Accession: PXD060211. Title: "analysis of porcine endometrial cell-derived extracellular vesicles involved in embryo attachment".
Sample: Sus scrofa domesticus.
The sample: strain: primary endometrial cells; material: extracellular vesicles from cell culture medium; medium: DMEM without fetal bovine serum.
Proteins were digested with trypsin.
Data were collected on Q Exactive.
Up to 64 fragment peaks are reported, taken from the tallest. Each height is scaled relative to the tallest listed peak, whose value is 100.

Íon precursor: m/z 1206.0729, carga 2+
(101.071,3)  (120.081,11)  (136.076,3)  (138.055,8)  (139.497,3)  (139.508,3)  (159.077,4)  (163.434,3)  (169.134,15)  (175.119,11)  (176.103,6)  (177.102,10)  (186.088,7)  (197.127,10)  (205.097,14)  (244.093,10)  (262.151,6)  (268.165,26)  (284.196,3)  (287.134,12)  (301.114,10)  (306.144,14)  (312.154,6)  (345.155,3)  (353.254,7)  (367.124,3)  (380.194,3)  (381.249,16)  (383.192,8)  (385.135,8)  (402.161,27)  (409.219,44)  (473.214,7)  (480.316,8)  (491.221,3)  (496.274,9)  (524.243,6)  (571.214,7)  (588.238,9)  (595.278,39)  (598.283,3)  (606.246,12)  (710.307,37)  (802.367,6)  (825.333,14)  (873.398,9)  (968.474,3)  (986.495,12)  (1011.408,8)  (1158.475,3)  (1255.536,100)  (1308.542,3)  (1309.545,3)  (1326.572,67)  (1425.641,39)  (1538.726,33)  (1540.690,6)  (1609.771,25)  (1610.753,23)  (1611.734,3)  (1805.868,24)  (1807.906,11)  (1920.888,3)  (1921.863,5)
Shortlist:
1. GFTGQDPVALVAPFWDDADFSR (prob. 99%)
Elemental formula: C111H155N27O34
Calculated monoisotopic mass: 2410.1230 Da
Error: +3.4 ppm
Intensity explained: 87%
Residues whose order the peaks leave open: G1-F2, G4-Q5, P7-V8
Annotation:
  101.071 imm Q
  120.081 imm F
  159.077 int TG
  169.134 int PV-CO
  175.119 y1
  177.102 a2
  186.088 int GQ
  197.127 int PV
  205.097 b2
  244.093 int QD
  262.151 y2
  268.165 int PVA
  284.196 int VAL
  287.134 int TGQ
  301.114 int GQD
  306.144 b3
  312.154 int DPV
  345.155 b4-H2O
  381.249 int PVAL
  383.192 int DPVA
  402.161 int TGQD
  409.219 y3
  473.214 b5-H2O
  480.316 int PVALV
  491.221 b5
  524.243 y4
  588.238 b6-H2O
  595.278 y5
  606.246 b6
  710.307 y6
  802.367 b8
  825.333 y7
  873.398 b9
  968.474 b10-H2O
  986.495 b10
  1011.408 y8
  1158.475 y9
  1255.536 y10
  1308.542 y11-H2O
  1309.545 y11-NH3
  1326.572 y11
  1425.641 y12
  1538.726 y13
  1609.771 y14
  1805.868 y16
  1920.888 y17